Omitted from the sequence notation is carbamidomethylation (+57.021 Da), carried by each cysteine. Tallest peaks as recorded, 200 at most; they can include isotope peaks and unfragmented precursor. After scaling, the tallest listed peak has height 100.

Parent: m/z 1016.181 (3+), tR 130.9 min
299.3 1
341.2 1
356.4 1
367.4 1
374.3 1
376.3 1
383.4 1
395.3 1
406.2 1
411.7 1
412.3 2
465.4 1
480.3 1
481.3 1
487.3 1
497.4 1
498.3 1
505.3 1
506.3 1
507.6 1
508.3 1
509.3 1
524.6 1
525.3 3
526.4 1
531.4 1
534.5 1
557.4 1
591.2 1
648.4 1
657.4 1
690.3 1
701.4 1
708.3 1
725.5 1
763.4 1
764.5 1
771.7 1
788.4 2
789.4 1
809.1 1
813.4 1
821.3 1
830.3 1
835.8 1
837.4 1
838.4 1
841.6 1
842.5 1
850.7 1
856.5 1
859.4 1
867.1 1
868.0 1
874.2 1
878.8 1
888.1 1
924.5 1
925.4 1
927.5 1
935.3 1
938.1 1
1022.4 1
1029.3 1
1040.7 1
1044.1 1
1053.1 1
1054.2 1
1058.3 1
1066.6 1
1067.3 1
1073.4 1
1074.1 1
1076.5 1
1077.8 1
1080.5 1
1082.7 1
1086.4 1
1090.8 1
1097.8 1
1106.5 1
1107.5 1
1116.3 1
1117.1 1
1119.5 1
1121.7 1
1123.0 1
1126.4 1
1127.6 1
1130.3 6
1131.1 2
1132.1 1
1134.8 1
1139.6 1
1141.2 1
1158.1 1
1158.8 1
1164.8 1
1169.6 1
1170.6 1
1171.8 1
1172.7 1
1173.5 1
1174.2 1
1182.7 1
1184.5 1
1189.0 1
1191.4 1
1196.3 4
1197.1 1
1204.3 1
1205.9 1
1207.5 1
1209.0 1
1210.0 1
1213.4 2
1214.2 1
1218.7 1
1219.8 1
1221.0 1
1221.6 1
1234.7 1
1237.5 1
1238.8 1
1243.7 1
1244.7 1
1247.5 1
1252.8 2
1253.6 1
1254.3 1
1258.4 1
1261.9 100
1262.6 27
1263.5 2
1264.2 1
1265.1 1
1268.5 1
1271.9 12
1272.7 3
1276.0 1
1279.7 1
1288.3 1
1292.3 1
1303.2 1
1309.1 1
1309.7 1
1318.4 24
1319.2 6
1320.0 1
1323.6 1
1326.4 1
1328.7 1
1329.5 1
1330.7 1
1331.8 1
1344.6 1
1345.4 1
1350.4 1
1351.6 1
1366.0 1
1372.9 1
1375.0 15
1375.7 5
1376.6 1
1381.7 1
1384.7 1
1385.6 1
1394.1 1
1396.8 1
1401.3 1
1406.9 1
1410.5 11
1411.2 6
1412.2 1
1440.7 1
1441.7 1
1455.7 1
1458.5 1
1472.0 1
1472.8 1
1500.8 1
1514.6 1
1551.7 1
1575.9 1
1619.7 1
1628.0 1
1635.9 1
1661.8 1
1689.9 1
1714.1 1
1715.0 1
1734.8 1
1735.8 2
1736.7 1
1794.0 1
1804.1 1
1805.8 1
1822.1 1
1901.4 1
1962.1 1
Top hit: NLALLPSGSDSYDTFHRAEAISPVPFEI
Confidence in the match: good, 90%
Molecular formula: C138H208N34O44 | Calculated mass: 3045.5084 Da | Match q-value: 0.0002 | From protein: Small ribosomal subunit protein bS18 (rpsR, Q6MPB8) | Protein positions: 62-89 | Order not fixed by the main ion series: N1-L2, P6-I21, S22-V24, P25-I28
Ion assignments: 412.3 -> b4 | 525.3 -> b5 | 526.4 -> b5 isotope | 788.4 -> y7 | 789.4 -> y7 isotope | 1130.3 -> b21++ | 1252.8 -> y23-H2O++ | 1261.9 -> y23++ | 1262.6 -> b24-H2O++ | 1271.9 -> b24++ | 1318.4 -> y24++ | 1375.0 -> y25++ | 1410.5 -> y26++

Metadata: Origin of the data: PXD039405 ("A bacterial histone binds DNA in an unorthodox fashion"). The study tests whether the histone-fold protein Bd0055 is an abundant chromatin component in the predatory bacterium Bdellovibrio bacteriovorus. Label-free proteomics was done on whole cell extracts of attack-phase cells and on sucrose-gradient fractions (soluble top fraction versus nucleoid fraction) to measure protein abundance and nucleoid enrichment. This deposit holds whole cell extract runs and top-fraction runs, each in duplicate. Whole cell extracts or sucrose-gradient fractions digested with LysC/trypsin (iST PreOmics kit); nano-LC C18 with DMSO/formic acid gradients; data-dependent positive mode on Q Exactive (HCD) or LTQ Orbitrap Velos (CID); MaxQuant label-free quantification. Sample details: organism: Bdellovibrio bacteriovorus; material: cells; extract: sucrose gradient top fraction (soluble cytosolic proteins); method: LTQ Orbitrap Velos, CID, 120 min stepped gradient. The digest was prepared with trypsin. Fragmentation used: CID. The fragment scans are low resolution (about ±0.5 m/z).